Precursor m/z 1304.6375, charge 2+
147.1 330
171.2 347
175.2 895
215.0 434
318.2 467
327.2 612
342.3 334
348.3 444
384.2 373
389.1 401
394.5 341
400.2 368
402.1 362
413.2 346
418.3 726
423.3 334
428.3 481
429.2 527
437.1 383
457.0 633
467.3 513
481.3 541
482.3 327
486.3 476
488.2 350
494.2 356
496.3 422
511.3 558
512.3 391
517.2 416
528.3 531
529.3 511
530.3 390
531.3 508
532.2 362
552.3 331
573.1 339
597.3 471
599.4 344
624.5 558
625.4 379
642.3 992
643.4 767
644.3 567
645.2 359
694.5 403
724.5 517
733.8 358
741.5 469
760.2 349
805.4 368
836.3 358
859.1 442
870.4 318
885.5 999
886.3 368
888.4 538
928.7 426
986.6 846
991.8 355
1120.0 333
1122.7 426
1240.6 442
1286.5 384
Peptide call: TLNAEIVFVM(+15.99)SQGTDTPEQLNER 0.99
Modifications: oxidation on M10
Monoisotopic mass: 2607.2486 Da
Bonds covered: 11 of 22
Residues whose order the peaks leave open: T1-L2, N3-A4, E5-I6, V9-S11, Q12-D15, P17-Q19, N21-E22
Marked peaks: 175.2 is y1, 215.0 is b2, 400.2 is b4, 418.3 is y3, 511.3 is b5-H2O, 531.3 is y4, 642.3 is b6, 694.5 is y12++, 724.5 is b7-NH3, 741.5 is b7, 885.5 is y7, 888.4 is b8, 986.6 is y8

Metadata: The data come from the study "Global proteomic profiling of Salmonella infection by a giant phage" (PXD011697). Organism of origin: Salmonella phage SPN3US. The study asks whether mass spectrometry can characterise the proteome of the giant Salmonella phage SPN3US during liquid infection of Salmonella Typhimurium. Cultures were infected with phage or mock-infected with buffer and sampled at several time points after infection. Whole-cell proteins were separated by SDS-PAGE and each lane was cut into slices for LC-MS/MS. Recorded for this sample: material: cells; medium: M9CA medium with glucose. The proteins underwent trypsin digestion. The mass spectrometer used for acquisition was Orbitrap Fusion Lumos. Low-resolution MS/MS; allow 0.5 m/z on fragment masses.